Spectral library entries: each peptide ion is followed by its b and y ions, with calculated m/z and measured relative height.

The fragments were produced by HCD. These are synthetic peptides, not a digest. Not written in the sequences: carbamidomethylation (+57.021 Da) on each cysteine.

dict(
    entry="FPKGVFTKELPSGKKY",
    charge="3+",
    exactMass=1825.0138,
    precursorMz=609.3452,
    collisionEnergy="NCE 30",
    x=[182.0812, 245.1284, 310.1761, 340.1923, 373.2234, 396.7343, 430.2449, 438.2711, 453.2658, 461.2556, 495.2926, 517.7871, 525.3031, 529.3133, 574.3292, 582.3246, 622.8555, 649.3611, 676.3817, 679.3774, 727.4061, 758.9297, 777.4294, 791.4536, 792.4614, 839.9800, 905.5244, 921.5040, 1034.5669, 1147.6510],
    rel=[360, 160, 260, 270, 80, 100, 60, 60, 70, 20, 50, 380, 40, 100, 460, 120, 20, 60, 120, 999, 270, 160, 190, 250, 230, 140, 60, 150, 40, 60],
    label=["y1", "b2", "y2", "y6²⁺", "b3", "y7²⁺", "b4", "y3", "b8²⁺", "y8²⁺", "y4", "b9²⁺", "y9²⁺", "b5", "b10²⁺", "y5", "b11²⁺", "y11²⁺", "b6", "y6", "y13²⁺", "b14²⁺", "b7", "y14²⁺", "y7", "y15²⁺", "b8", "y8", "b9", "b10"]
)

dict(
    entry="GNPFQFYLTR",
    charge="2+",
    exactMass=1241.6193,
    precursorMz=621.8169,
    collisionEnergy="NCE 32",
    x=[172.0717, 175.1190, 269.1244, 276.1666, 389.2507, 414.2242, 416.1928, 487.7584, 536.2847, 552.3140, 699.3824, 827.4410, 974.5094, 1071.5621],
    rel=[200, 90, 70, 130, 160, 20, 30, 20, 759, 340, 779, 999, 519, 410],
    label=["b2", "y1", "b3", "y2", "y3", "y6²⁺", "b4", "y7²⁺", "y8²⁺", "y4", "y5", "y6", "y7", "y8"]
)

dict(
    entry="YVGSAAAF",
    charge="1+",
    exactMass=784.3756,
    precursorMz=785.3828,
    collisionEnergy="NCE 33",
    x=[166.0863, 237.1234, 263.1390, 320.1605, 379.1976, 407.1925, 478.2296, 523.2511, 549.2667, 620.3038],
    rel=[350, 539, 999, 430, 120, 210, 360, 150, 310, 180],
    label=["y1", "y2", "b2", "b3", "y4", "b4", "b5", "y6", "b6", "b7"]
)

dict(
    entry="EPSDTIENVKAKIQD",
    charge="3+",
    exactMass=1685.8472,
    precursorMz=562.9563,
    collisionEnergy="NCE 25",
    x=[134.0448, 227.1026, 262.1034, 351.7109, 375.1874, 401.2451, 458.2665, 503.2824, 522.7878, 574.3195, 579.3299, 629.8537, 687.3672, 702.4145, 713.3828, 730.8832, 779.4096, 915.5258, 1044.5684],
    rel=[30, 10, 50, 40, 20, 30, 150, 10, 769, 60, 839, 999, 430, 50, 20, 949, 10, 20, 20],
    label=["y1", "b2", "y2", "y6²⁺", "y3", "y7²⁺", "y8²⁺", "y4", "y9²⁺", "y5", "y10²⁺", "y11²⁺", "y12²⁺", "y6", "b13²⁺", "y13²⁺", "y14²⁺", "y8", "y9"]
)

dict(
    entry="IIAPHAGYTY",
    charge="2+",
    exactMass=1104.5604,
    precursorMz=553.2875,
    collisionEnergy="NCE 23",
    x=[182.0812, 227.1754, 283.1288, 298.2125, 440.2034, 462.7505, 496.7455, 574.2507, 603.3613, 711.3097, 808.3624, 823.4461, 879.3995, 924.4938, 992.4836],
    rel=[150, 370, 70, 80, 20, 30, 30, 10, 20, 110, 210, 80, 999, 140, 150],
    label=["y1", "b2", "y2", "b3", "y8²⁺", "b9²⁺", "y9²⁺", "y5", "b6", "y6", "y7", "b8", "y8", "b9", "y9"]
)

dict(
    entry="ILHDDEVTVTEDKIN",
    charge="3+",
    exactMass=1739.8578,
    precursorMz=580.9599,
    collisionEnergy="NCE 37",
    x=[133.0608, 227.1754, 245.1370, 246.1448, 297.6477, 360.1821, 362.1690, 364.2343, 374.2398, 411.7032, 462.2271, 479.2613, 489.2667, 594.2882, 618.3093, 719.3570, 723.3308, 818.4254, 822.3992, 919.4731, 923.4469, 1022.5153],
    rel=[280, 30, 60, 100, 20, 70, 60, 380, 180, 20, 50, 160, 380, 280, 240, 500, 999, 80, 380, 30, 160, 20],
    label=["y1", "b2", "y4²⁺", "y2", "b5²⁺", "y6²⁺", "b6²⁺", "b3", "y3", "b7²⁺", "b8²⁺", "b4", "y4", "b5", "y5", "y6", "b6", "y7", "b7", "y8", "b8", "b9"]
)

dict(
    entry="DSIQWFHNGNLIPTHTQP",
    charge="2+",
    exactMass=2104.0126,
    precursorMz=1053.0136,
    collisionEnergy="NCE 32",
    x=[116.0706, 203.0663, 244.1292, 316.1503, 444.2089, 482.2358, 583.2834, 630.2882, 656.8071, 664.8389, 680.3362, 777.3566, 793.4203, 914.4155, 931.4526, 995.4819, 1028.4585, 1077.5687, 1085.4799, 1191.6117, 1199.5228, 1312.6069, 1328.6705, 1425.6909, 1475.7390],
    rel=[50, 50, 80, 220, 340, 230, 140, 360, 150, 70, 999, 120, 150, 380, 250, 290, 220, 100, 110, 90, 320, 639, 190, 969, 120],
    label=["y1", "b2", "y2", "b3", "b4", "y4", "y5", "b5", "b11²⁺", "y12²⁺", "y6", "b6", "y7", "b7", "b16²⁺", "b17²⁺", "b8", "y10", "b9", "y11", "b10", "b11", "y12", "b12", "y13"]
)